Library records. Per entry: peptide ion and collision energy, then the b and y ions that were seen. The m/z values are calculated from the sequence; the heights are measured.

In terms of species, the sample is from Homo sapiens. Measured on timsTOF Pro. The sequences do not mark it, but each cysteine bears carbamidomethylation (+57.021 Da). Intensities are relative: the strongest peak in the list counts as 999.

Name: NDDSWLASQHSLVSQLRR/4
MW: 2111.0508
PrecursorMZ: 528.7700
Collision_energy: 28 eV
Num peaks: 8
345.104 238 b3
444.304 613 y3
479.793 482 y8(2+)
548.323 999 y9(2+)
655.868 583 y11(2+)
691.387 500 y12(2+)
747.929 511 y13(2+)
758.463 440 y6

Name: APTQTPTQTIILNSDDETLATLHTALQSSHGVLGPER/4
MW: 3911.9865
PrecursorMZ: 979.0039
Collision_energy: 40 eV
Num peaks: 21
270.145 924 b3
398.203 556 b4
401.214 481 y3
458.236 801 y4
499.251 810 b5
571.320 556 y5
583.799 933 y11(2+)
670.388 443 y6
727.410 368 y7
794.913 791 y15(2+)
825.410 368 b8
926.458 613 b9
937.498 273 y18(2+)
1039.542 104 b10
1109.085 839 y21(2+)
1152.626 613 b11
1166.591 999 y11
1267.628 188 y24(2+)
1324.649 358 y25(2+)
1451.760 471 y14
1588.819 368 y15

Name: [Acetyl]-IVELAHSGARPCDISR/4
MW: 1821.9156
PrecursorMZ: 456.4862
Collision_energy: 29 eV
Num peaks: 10
374.176 717 y6(2+)
375.235 999 y3
516.256 931 y9(2+)
559.772 623 y10(2+)
628.302 922 y11(2+)
663.820 529 y12(2+)
667.338 401 b12(2+)
720.362 819 y13(2+)
747.345 435 y6
784.884 444 y14(2+)

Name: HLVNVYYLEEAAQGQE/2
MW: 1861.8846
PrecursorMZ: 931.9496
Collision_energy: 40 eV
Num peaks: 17
276.119 710 y2
333.140 675 y3
350.219 692 b3
461.199 614 y4
464.262 482 b4
532.236 999 y5
563.330 648 b5
603.273 719 y6
726.393 526 b6
732.316 254 y7
861.358 710 y8
889.457 447 b7
1002.541 806 b8
1131.583 561 b9
1137.506 175 y10
1260.626 543 b10
1331.663 639 b11

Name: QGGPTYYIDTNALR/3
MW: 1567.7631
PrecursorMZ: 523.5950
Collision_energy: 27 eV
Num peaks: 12
287.669 688 y5(2+)
288.203 999 y2
359.240 516 y3
441.209 941 b5
473.283 720 y4
574.331 753 y5
604.273 205 b6
689.358 917 y6
767.336 786 b7
802.442 524 y7
880.420 516 b8
965.505 590 y8

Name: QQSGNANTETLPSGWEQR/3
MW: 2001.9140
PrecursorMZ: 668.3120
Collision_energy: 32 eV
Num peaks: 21
257.124 424 b2
303.178 395 y2
401.178 317 b4
430.206 526 y7(2+)
432.220 171 y3
515.221 258 b5
586.258 595 b6
618.299 551 y4
652.318 536 y11(2+)
675.321 712 y5
700.301 234 b7
762.353 331 y6
801.349 448 b8
859.406 999 y7
930.391 249 b9
937.935 239 y17(2+)
972.490 409 y8
1031.439 253 b10
1073.537 195 y9
1144.523 161 b11
1202.580 185 y10

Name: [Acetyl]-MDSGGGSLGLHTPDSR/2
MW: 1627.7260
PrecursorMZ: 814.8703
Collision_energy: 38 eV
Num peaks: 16
262.151 633 y2
433.139 317 b4
474.231 999 y4
547.182 851 b6
575.278 950 y5
634.214 900 b7
712.337 603 y6
804.319 712 b9
825.421 831 y7
882.443 880 y8
917.403 673 b10
995.527 821 y9
1082.559 445 y10
1139.580 376 y11
1253.623 366 y13
1367.590 772 b14

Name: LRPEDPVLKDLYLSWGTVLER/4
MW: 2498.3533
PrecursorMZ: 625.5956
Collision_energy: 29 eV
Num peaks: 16
304.162 773 y2
354.687 952 b6(2+)
417.246 640 y3
430.735 593 y7(2+)
516.314 999 y4
582.325 507 b10(2+)
611.315 539 b5
612.325 562 y10(2+)
617.362 468 y5
638.867 788 b11(2+)
674.383 617 y6
720.398 398 b12(2+)
807.436 468 b7
820.456 804 b14(2+)
920.520 265 b8
1060.579 187 y9

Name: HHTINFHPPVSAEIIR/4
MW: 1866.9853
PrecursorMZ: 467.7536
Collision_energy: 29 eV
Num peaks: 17
275.125 420 b2
288.203 312 y2
375.688 607 b6(2+)
376.173 261 b3
401.287 449 y3
444.217 999 b7(2+)
489.257 119 b4
492.744 783 b8(2+)
530.330 783 y4
601.367 471 y5
603.300 414 b5
688.399 556 y6
750.368 647 b6
787.467 255 y7
887.427 346 b7
981.573 233 y9
984.480 414 b8

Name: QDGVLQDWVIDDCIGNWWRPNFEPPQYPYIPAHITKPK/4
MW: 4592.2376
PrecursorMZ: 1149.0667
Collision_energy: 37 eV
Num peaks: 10
400.183 340 b4
473.308 280 y4
513.267 247 b5
632.874 999 y11(2+)
641.325 148 b6
756.352 329 b7
875.488 790 y15(2+)
891.541 401 y8
1167.688 203 y10
1422.645 329 b23(2+)

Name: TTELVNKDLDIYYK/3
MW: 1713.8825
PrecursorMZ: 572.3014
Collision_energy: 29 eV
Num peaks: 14
332.145 409 b3
445.229 999 b4
473.239 867 y3
586.303 527 y9(2+)
586.324 624 y4
635.838 583 y10(2+)
692.380 645 y11(2+)
701.350 340 y5
756.901 694 y12(2+)
807.425 69 y13(2+)
814.435 291 y6
901.463 472 b8
1057.556 326 y8
1171.599 270 y9